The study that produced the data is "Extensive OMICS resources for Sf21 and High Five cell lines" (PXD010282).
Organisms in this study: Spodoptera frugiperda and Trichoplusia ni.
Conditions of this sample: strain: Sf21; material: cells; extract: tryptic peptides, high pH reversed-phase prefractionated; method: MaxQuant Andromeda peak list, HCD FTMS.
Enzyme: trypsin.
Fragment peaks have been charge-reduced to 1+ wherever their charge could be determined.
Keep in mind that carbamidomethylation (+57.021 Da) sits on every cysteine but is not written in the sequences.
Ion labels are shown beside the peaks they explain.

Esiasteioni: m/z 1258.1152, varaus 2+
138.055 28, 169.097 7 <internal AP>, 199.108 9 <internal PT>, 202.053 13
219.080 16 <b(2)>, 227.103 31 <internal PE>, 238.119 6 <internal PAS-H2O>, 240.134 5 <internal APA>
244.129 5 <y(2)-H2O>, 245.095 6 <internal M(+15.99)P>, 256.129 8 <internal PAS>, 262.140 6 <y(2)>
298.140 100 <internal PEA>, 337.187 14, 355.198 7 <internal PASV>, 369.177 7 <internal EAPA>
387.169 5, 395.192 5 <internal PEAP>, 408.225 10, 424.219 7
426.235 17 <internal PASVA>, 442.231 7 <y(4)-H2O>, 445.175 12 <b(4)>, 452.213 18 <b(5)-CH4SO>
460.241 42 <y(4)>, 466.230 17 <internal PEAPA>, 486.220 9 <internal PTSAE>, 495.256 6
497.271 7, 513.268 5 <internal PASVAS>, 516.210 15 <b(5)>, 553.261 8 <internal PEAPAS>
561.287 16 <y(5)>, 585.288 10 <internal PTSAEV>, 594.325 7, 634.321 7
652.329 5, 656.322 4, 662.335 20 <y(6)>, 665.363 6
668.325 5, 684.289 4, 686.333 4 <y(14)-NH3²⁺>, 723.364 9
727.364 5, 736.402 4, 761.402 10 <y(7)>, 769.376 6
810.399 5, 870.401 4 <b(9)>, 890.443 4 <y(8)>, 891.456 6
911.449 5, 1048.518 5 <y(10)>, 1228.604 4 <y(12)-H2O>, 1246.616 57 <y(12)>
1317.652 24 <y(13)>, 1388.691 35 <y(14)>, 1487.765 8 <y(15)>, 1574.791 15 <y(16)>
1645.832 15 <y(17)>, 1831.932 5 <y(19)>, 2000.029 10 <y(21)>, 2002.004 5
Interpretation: AM(+15.99)PEAPASVASVAAPTSAEVTTPTDK
Conf.: 99%
Could also be: none found
Monoisotopic mass: 2514.2159 Da
Error: -0.0 ppm
Intensity explained: 78%
Backbone bonds with an ion: 17 of 25
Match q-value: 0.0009
Protein match: Src substrate cortactin isoform X1 (LOC118278106, A0A9R0DHL2)
Organism: Spodoptera frugiperda
Neutral mass: 2514.216 Da
Order not shown by the fragments: A1-M2, P3-E4, P6-A7, S8-V9, P15-T16, S17-A18, P23-T24, D25-K26